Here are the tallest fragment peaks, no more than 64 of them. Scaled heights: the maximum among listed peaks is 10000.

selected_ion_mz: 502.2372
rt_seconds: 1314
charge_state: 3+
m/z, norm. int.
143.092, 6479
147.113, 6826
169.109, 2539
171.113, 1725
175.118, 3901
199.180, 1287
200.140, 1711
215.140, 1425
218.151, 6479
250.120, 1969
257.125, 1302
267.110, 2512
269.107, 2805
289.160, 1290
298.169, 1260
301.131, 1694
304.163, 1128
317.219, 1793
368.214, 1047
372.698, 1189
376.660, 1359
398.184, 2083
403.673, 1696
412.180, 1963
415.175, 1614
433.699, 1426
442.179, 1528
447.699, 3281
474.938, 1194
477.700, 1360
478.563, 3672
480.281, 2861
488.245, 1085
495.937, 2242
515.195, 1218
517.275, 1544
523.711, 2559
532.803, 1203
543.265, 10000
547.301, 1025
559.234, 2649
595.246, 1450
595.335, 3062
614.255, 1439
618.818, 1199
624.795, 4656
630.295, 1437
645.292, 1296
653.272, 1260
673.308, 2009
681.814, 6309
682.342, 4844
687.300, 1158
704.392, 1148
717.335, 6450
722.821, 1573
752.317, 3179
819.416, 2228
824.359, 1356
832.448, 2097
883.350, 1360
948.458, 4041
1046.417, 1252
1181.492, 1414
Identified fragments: 147.113 (y1 +K), 218.151 (y2 +A), 317.219 (y3 +V), 480.281 (y4 +Y), 819.416 (y7 +HAM), 948.458 (y8 +E), 543.265 (y9++ +H), 624.795 (y10++ +Y), 681.814 (y11++ +N), 717.335 (y12++ +A), 478.563 (y12+++), 257.125 (b3 +AAN), 412.180 (b7++), 447.699 (b8++ +A), 200.140 (y2-H2O), 673.308 (y11-NH3++), 415.175 (internal NYH)
Top hit: AANYHEHAMYVAK (very strong)
Modifications: none | Formula: C67H97N19O19S | Calculated monoisotopic mass: 1503.6929 Da | Precursor mass error: -2.1 ppm | Matched intensity: 44% | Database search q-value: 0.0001 | Order taken from the database: none

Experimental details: This sample is of Arabidopsis thaliana origin. Conditions of this sample: strain: PSB-D; material: cell suspension culture. Peptides were produced with trypsin as the protease. Run on Q Exactive.